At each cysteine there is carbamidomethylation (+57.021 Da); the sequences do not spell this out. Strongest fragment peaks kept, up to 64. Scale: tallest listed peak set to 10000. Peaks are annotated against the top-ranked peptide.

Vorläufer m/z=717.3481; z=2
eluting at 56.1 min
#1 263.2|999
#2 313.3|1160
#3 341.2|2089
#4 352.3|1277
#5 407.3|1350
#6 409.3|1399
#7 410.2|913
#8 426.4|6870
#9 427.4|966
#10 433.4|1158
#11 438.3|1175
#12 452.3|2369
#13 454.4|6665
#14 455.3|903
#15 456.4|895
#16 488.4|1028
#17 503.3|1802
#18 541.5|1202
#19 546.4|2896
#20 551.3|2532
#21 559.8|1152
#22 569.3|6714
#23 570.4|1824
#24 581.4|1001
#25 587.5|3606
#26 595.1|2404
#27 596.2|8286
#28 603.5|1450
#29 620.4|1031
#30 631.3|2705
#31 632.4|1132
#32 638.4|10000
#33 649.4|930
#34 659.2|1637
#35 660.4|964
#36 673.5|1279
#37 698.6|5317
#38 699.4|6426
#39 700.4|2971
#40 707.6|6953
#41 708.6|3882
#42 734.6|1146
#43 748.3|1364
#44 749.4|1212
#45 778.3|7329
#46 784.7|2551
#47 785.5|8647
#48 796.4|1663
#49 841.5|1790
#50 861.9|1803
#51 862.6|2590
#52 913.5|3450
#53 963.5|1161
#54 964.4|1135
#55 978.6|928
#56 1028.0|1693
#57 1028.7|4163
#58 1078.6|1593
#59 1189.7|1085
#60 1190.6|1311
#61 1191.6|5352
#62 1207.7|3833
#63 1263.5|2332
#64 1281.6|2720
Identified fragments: {"y4": 452.3, "b4-H2O": 503.3, "y5": 581.4, "y10 2+": 596.2, "y6-H2O": 620.4, "b5-H2O": 631.3, "y6": 638.4, "b5": 649.4, "b6-H2O": 778.3, "y7": 785.5, "b6": 796.4, "y8": 913.5, "y9": 1028.7, "y10": 1191.6, "b11": 1281.6}
Proposed sequence: EIYDQFGEEGLK(+6.02), 0.99
Mods: a heavy SILAC label on K12; Elemental formula: C58[13C]6H94N14O23; Calculated mass: 1432.6818 Da; Bonds covered: 8 of 11; Protein match: DnaJ homolog subfamily B member 4 (Dnajb4, Q9D832); Taxon: Mus musculus; Order taken from the database: E1-I2, E9-L11

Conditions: The material is from Mus musculus. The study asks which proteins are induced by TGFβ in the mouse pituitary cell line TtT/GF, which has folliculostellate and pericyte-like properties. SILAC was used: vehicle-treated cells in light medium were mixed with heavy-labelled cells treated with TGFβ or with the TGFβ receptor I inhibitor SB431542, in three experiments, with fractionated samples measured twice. Conditions of this sample: strain: TtT/GF; material: cultured cells; silac mix: vehicle (light) and SB431542 TGFβ receptor I inhibitor (heavy); fraction: fraction 2. Proteolysis was carried out with trypsin. Acquired on LTQ Orbitrap. MS2 resolution: low (0.5 m/z tolerance).